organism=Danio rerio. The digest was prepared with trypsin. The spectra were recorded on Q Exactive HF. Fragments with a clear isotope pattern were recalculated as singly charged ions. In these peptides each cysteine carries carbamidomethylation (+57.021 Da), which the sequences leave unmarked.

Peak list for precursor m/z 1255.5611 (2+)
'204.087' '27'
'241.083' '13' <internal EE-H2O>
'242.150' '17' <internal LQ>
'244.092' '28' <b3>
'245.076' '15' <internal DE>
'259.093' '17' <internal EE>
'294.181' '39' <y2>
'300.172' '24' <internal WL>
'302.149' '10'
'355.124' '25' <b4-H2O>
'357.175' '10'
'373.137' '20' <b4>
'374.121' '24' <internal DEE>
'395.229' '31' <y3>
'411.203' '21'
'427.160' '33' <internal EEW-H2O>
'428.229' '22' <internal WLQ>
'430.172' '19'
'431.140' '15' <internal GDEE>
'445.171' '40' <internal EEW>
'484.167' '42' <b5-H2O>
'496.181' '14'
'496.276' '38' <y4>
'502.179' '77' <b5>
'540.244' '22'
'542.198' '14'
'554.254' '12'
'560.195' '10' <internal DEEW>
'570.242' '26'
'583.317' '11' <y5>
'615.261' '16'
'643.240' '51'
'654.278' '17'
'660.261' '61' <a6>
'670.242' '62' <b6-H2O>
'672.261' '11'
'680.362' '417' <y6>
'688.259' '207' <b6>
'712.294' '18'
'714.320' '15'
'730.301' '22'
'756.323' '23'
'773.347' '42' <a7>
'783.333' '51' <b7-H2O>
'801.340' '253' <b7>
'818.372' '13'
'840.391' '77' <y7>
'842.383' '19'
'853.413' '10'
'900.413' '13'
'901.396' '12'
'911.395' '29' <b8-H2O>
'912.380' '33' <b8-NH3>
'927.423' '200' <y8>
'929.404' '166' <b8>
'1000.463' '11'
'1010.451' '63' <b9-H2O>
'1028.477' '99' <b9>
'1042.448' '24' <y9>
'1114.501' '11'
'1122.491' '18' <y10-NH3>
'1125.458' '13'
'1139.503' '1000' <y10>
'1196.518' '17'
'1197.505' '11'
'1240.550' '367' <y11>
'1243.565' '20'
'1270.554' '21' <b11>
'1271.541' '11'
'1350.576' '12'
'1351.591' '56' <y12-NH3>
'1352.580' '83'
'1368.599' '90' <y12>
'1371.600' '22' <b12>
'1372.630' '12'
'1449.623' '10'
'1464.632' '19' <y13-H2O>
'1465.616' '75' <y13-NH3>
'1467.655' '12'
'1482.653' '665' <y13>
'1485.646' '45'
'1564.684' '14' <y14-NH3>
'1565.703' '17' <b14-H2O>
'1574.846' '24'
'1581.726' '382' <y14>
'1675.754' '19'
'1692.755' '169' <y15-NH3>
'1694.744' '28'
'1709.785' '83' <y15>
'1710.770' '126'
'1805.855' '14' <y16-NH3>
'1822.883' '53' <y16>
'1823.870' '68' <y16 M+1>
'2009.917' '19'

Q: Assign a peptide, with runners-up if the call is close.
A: AGDEEWLQVNQTPDSCPSTTFK [almost certain, 99%]

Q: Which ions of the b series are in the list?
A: b3, b4, b5, b6, b7, b8, b9, b11 and b12.

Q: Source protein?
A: Titin isoform X1 (ttn.2, A0AC58GHF7), residues 15851 to 15872.

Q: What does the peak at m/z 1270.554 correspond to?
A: At m/z 1270.554: b11, corresponding to the first 11 residues (AGDEEWLQVNQ), charge 1+.